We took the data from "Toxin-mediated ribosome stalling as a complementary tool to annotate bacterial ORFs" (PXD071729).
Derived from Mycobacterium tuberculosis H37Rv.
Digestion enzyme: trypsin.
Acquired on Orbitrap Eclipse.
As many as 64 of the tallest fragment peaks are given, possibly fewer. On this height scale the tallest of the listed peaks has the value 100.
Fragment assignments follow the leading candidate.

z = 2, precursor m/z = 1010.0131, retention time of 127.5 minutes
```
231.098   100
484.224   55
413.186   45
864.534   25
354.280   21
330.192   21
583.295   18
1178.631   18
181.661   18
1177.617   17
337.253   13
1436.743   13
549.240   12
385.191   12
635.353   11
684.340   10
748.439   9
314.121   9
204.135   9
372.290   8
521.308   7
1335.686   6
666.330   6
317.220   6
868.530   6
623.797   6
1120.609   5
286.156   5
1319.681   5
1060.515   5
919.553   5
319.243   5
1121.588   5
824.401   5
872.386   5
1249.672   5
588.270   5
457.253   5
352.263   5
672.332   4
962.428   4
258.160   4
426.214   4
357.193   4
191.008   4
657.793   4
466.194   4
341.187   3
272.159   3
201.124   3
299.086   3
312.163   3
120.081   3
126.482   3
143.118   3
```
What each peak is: 484.224 [b5+], 413.186 [b4+], 583.295 [b6+], 1177.617 [y12+], 1436.743 [y15+], 385.191 [a4+], 635.353 [y6+], 684.340 [b7+], 748.439 [y7+], 314.121 [b3+], 204.135 [y2+], 521.308 [y5+], 1335.686 [y14+], 666.330 [b7-H2O+], 317.220 [y3+], 1120.609 [y11+], 824.401 [b9-H2O+], 272.159 [internal AVT], 120.081 [imm(F)]
Best candidate: C[+39.9949]VAVAVTSAGSDAVINGFIGK
Chance of being right: 0.70
Close rivals: something else (0.30)